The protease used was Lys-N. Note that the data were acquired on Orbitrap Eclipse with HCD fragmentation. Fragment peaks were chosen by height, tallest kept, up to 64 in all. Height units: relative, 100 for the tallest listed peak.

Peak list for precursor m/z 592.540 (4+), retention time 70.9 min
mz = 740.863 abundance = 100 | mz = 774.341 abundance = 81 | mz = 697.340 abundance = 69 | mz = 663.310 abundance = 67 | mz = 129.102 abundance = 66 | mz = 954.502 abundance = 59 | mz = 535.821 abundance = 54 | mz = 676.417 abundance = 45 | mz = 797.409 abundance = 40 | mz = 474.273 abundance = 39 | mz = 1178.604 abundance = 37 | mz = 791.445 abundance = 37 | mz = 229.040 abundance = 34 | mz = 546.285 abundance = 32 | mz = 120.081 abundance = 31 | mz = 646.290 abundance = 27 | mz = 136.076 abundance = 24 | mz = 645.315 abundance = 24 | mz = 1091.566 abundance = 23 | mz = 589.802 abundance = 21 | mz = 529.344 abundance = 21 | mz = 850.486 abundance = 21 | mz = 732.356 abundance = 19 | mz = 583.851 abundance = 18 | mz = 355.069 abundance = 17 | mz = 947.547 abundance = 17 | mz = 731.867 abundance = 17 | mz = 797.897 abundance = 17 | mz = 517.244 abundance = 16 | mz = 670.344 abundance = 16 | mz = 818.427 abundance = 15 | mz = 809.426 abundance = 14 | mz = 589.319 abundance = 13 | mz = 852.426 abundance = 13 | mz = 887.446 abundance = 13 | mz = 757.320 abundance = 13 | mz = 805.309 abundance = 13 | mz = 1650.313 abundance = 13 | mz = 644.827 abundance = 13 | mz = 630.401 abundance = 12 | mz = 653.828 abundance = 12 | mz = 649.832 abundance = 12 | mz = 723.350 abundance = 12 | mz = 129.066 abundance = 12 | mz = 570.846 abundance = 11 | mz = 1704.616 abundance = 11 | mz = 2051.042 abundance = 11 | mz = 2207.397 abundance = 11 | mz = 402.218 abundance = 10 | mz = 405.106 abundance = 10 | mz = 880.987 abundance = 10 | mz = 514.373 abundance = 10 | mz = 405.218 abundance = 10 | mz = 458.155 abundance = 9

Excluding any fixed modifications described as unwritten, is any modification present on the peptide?
Yes (carbamidomethylation on C3).

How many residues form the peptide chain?
Peptide length = 20 residues.

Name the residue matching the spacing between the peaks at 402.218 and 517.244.
Gap 115.026: aspartate (D), residue mass 115.027.

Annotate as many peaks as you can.
y_5 (529.34); y_6 (676.42); y_7 (791.45); y_8 (954.50); y_9 (1091.57); y_9++ (546.29); y_10 (1178.60); y_10++ (589.80); y_11++ (653.83); y_12++ (697.34); y_13++ (740.86); y_14++ (797.41); b_3 (402.22); b_4 (517.24); b_5 (646.29); b_6 (774.34); b_7 (887.45); y_11-H2O++ (644.83); y_11-NH3++ (645.32); y_13-H2O++ (731.87); y_13-NH3++ (732.36); y_15-H2O++ (852.43); b_6-NH3 (757.32); internal C[Carbamidomethyl]DE (405.11); Imm-F (120.08); Imm-Y (136.08)

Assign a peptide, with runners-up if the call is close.
1. KLC[Carbamidomethyl]DEQLSSQSHYDFGLRAL	confident

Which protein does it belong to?
Cytoplasmic dynein 1 heavy chain 1 (DYNC1H1, Q14204), residues 2074 to 2093.

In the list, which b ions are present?
b3, b4, b5, b6 and b7.

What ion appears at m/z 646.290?
m/z 646.290 corresponds to b_5, i.e. the first 5 residues (KLCDE), charge 1+.

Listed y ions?
y5, y6, y7, y8, y9, y10, y11, y12, y13 and y14.